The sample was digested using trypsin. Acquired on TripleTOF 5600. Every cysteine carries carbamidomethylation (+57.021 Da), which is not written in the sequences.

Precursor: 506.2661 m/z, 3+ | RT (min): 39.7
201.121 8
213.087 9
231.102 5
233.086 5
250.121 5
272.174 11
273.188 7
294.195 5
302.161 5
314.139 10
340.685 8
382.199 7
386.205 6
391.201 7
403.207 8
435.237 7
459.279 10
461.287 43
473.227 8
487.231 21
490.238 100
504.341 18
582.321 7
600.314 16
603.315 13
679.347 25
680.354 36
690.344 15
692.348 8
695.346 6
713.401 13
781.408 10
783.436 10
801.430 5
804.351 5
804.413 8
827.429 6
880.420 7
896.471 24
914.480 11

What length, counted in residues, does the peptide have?
Residue count: 13.

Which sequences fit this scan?
1) VSHYIINSISNNR [almost certain]

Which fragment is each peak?
| m/z | ion |
|---|---|
| 403.207 | y3 +NNR |
| 490.238 | y4 +S |
| 603.315 | y5 +I |
| 302.161 | y5^2+ |
| 690.344 | y6 +S |
| 487.231 | b4 |
| 600.314 | b5 +I |
| 713.401 | b6 +I |
| 827.429 | b7 +N |
| 914.480 | b8 +S |
| 896.471 | b8-18 |

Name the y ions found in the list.
y3, y4, y5 and y6.

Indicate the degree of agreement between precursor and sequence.
The calculated m/z comes out at 506.2671, for an error of -1.9 ppm.